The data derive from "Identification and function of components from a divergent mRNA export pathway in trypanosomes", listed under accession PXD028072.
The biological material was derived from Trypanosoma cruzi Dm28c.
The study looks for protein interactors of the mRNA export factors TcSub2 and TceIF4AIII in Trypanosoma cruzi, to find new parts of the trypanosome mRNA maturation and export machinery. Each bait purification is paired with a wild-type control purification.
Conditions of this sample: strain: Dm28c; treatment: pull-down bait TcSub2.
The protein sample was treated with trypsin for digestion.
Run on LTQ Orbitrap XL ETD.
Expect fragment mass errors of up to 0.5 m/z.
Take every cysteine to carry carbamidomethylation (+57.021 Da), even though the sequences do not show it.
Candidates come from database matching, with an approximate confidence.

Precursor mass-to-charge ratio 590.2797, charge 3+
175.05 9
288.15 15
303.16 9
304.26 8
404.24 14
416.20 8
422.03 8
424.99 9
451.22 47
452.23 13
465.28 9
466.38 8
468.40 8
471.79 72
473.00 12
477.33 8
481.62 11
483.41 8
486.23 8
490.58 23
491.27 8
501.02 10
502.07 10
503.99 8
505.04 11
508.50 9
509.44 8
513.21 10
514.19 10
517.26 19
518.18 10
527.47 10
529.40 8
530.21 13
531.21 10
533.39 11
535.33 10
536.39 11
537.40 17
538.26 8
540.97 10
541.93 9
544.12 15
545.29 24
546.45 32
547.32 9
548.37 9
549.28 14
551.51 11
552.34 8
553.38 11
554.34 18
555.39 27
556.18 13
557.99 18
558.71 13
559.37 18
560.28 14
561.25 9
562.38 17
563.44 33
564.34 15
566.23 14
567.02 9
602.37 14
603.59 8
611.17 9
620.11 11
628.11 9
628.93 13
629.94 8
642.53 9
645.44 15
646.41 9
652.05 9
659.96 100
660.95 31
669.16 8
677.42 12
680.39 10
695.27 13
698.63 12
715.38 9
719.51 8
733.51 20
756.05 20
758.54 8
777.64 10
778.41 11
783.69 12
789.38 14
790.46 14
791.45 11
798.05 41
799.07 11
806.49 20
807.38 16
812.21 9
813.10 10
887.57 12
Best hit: GALDRFEREEDFER
Match confidence: firm, 99%
Monoisotopic mass: 1767.8176 Da | Share of listed intensity explained: 30% | Backbone bonds with an ion: 9 of 13 | Precursor neutral mass: 1767.817 Da
Explained peaks: y1 175.05; y3 451.22; y4 566.23; y5 695.27; y8++ 555.39; y9++ 628.93; y10+++ 471.79; b5 513.21; b7 789.38; b10++ 602.37; b11++ 659.96; b12++ 733.51; b13++ 798.05; y8-H2O++ 546.45; y3 iso1 452.23